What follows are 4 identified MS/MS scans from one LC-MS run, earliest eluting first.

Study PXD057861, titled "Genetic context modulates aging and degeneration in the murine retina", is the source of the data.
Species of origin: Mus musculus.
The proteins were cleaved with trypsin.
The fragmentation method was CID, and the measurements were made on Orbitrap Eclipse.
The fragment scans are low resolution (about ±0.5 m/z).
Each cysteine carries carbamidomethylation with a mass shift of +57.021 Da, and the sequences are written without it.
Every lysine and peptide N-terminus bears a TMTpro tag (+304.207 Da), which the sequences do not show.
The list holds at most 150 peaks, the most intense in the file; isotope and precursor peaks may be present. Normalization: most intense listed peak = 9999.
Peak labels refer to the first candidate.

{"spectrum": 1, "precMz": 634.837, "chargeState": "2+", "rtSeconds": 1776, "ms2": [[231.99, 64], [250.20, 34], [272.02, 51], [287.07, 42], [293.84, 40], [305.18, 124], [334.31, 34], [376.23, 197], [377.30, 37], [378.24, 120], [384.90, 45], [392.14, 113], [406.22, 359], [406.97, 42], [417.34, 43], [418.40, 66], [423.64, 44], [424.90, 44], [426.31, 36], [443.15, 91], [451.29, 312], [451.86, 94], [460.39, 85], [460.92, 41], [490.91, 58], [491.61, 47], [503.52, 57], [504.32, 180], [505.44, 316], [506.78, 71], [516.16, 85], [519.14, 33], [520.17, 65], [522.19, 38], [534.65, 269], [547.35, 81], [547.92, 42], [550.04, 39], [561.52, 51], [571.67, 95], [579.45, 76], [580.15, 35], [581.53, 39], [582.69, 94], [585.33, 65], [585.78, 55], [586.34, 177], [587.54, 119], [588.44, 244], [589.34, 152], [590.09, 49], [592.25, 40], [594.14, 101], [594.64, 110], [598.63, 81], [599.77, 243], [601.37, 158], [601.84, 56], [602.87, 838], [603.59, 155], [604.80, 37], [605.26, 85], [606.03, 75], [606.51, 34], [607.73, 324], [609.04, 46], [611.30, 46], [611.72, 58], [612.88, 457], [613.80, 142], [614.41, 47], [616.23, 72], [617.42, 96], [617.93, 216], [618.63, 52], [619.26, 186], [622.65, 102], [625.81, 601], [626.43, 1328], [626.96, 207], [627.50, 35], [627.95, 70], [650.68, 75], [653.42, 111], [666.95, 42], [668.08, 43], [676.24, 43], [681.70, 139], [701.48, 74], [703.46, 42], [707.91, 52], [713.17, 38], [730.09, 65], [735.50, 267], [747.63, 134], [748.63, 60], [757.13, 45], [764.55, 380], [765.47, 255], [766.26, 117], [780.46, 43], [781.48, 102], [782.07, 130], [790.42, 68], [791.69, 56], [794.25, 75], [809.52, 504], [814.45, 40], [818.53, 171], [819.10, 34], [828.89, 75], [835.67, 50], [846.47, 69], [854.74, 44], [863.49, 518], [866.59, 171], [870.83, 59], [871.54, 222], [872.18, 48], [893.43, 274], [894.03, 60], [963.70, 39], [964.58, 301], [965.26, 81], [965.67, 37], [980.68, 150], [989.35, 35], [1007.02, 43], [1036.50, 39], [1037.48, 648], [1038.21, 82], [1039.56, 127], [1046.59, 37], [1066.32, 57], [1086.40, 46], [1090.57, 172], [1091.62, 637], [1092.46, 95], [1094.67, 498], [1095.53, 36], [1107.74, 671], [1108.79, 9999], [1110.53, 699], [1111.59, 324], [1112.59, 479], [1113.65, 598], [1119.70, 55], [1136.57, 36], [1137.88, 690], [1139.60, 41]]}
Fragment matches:
- 588.44: y5
- 735.50: y6
- 863.49: y7
- 406.22: b1
- 809.52: b4
- 1094.67: b7
- 1095.53: b7 iso1
Sequences that fit:
1. TQFQGNNR: high
Calculated monoisotopic mass: 1267.6594 Da; Organism: Mus musculus; Order not shown by the fragments: G5-N7

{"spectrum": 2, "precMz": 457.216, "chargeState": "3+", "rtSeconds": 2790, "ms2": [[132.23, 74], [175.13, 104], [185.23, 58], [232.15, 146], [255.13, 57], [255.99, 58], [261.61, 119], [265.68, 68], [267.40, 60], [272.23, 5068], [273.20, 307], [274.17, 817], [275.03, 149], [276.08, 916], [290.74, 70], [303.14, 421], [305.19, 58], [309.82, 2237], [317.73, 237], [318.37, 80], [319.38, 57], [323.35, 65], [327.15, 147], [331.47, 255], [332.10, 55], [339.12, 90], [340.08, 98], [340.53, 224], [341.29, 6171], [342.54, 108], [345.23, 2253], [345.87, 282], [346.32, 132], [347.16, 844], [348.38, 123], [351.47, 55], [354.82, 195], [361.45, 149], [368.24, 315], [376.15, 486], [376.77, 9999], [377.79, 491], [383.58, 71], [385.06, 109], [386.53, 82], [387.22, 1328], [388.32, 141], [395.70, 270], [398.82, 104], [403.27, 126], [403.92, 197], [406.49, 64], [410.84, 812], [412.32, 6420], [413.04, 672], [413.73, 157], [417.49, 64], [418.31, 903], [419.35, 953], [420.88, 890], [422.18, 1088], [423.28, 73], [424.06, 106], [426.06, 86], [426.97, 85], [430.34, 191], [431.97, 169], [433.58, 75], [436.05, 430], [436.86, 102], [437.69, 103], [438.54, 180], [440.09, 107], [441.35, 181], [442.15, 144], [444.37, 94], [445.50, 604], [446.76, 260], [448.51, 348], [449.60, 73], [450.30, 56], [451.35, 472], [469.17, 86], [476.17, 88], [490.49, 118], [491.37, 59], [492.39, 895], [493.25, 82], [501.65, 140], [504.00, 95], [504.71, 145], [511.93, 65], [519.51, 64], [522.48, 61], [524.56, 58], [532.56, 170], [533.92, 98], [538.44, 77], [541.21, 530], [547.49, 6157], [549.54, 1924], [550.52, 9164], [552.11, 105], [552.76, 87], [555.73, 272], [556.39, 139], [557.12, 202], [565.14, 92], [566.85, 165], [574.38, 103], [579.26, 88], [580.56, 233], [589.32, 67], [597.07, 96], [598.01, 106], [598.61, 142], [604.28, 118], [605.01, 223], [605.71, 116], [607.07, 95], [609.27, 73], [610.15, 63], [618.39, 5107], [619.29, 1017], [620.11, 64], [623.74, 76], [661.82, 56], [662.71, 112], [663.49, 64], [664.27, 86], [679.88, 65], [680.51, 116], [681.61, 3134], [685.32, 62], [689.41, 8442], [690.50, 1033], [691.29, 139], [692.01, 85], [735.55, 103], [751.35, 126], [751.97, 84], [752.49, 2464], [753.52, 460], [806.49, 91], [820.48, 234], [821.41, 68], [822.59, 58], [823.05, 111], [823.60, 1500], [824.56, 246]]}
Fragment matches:
- 272.23: y2
- 387.22: y3
- 547.49: y4
- 274.17: y4 2+
- 618.39: y5
- 309.82: y5 2+
- 689.41: y6
- 345.23: y6 2+
- 820.48: y7
- 410.84: y7 2+
- 419.35: b1
- 681.61: b3
- 341.29: b3 2+
- 752.49: b4
- 376.77: b4 2+
- 823.60: b5
- 412.32: b5 2+
- 492.39: b6 2+
- 388.32: y3 iso1
- 619.29: y5 iso1
- 690.50: y6 iso1
- 753.52: b4 iso1
- 821.41: y7 iso1
- 824.56: b5 iso1
Sequences that fit:
1. NMMAACDPR: very high
Calculated monoisotopic mass: 1368.6273 Da; Order not shown by the fragments: P8-R9

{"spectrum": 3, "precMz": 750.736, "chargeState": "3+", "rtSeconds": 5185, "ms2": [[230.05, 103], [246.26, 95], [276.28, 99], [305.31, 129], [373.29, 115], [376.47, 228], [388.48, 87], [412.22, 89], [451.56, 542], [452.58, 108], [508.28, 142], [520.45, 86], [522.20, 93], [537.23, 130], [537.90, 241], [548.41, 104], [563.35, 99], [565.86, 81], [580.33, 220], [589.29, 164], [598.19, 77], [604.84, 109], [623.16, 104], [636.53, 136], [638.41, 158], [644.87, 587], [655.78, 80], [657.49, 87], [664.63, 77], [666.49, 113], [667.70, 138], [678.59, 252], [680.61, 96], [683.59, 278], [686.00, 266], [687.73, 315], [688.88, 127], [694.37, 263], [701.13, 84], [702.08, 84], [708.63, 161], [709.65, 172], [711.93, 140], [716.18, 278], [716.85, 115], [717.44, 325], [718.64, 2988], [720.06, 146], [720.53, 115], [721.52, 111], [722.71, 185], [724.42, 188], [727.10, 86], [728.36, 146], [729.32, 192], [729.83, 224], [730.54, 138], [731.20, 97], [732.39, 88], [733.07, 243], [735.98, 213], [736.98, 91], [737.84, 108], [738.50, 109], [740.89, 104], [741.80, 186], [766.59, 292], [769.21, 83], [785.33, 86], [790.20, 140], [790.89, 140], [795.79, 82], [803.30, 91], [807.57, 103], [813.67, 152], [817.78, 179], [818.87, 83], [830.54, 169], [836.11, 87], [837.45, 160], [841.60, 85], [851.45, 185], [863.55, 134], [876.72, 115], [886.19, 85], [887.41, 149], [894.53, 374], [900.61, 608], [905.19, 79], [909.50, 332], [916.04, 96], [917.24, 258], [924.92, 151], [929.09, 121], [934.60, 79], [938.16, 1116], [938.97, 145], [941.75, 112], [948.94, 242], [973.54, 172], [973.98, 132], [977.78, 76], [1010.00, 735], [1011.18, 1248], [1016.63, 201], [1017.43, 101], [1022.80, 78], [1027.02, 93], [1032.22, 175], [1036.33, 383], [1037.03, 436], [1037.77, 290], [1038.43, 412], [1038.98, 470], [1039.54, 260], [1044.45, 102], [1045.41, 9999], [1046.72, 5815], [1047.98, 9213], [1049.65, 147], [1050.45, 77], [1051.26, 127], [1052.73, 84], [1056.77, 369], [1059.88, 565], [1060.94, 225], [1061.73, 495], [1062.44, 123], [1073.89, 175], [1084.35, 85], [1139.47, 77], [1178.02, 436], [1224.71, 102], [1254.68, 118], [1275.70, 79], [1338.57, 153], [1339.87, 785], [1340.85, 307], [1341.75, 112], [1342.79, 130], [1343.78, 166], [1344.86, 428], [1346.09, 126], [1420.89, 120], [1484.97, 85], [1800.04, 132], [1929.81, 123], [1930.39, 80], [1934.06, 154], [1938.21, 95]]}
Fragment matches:
- 451.56: y1
- 766.59: y3
- 1178.02: y6
- 938.16: y12 2+
- 376.47: b1
- 683.59: b4
- 900.61: b12 2+
- 1056.77: b7-NH3
- 1339.87: b9-NH3
- 452.58: y1 iso1
- 1340.85: b9-NH3 iso1
Sequences that fit:
1. ASGYFSRPWQWEK: high
Calculated monoisotopic mass: 2249.1879 Da; Organism: Mus musculus; Order not shown by the fragments: S2-Y4, F5-R7, P8-Q10, W11-E12

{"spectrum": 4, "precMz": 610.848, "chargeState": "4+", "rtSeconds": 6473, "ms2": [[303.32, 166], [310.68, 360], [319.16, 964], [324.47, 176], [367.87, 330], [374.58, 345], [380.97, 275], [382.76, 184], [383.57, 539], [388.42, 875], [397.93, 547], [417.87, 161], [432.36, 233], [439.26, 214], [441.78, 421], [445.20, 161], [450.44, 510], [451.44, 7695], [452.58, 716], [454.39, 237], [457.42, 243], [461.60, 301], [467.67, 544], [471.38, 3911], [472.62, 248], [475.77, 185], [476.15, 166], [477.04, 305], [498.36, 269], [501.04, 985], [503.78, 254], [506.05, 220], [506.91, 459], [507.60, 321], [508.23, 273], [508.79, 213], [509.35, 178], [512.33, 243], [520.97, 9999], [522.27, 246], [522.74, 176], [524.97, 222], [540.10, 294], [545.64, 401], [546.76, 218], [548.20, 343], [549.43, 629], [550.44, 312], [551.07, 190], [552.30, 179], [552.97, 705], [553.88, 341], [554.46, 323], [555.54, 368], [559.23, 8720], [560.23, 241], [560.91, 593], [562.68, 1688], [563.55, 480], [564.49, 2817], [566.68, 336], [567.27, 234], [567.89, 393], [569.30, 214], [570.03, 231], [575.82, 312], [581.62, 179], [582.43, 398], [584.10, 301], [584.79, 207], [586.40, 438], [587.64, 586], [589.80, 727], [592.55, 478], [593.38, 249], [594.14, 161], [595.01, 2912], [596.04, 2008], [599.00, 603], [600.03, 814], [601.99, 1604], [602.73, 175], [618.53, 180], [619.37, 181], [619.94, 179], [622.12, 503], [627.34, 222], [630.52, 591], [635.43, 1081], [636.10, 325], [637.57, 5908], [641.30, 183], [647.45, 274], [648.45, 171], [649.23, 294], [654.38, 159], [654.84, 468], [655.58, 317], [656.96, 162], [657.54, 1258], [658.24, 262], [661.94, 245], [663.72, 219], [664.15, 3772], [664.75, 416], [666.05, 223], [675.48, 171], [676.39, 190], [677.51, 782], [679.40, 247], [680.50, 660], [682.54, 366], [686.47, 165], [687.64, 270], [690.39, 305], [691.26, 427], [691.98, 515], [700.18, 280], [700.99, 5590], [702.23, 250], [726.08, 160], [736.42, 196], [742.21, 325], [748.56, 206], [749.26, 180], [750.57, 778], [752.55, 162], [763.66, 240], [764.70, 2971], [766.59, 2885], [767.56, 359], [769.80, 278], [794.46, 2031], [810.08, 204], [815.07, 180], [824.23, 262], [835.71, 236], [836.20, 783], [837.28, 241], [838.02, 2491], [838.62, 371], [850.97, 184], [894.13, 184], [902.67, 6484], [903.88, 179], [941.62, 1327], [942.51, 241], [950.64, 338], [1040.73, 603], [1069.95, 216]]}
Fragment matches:
- 451.44: y1
- 637.57: y2
- 766.59: y3
- 600.03: y4 2+
- 657.54: y5 2+
- 700.99: y6 2+
- 501.04: y7 3+
- 680.50: b3
- 794.46: b4
- 941.62: b5
- 471.38: b5 2+
- 1040.73: b6
- 520.97: b6 2+
- 564.49: b7 2+
- 838.02: b9 2+
- 902.67: b10 2+
- 452.58: y1 iso1
- 767.56: y3 iso1
- 942.51: b5 iso1
Sequences that fit:
1. DFINFVSDKEWK: very high
Calculated monoisotopic mass: 2439.3620 Da; Organism: Mus musculus; Order not shown by the fragments: D1-I3